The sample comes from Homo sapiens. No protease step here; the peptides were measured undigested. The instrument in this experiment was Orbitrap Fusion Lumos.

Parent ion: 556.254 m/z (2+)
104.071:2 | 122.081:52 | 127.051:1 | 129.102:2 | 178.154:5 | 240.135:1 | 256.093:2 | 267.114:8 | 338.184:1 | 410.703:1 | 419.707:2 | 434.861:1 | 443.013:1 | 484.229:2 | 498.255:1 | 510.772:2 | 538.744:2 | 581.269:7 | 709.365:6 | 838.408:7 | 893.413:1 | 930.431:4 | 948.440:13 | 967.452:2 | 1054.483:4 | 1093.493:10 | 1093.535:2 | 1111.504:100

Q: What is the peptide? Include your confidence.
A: GSEEKNERY
Match confidence: 0.99

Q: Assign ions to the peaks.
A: 338.184 y2, 581.269 y4, 709.365 y5, 838.408 y6, 419.707 y6^2, 967.452 y7, 484.229 y7^2, 1054.483 y8, 930.431 b8, 410.703 y6-H2O^2, 127.051 b2-H2O, 256.093 b3-H2O, 1111.504 prec

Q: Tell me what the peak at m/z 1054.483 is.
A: Identity of m/z 1054.483: y8 - the last 8 residues (SEEKNERY), charge 1+.

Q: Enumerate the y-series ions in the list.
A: y2, y4, y5, y6, y7 and y8.

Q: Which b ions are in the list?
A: b8.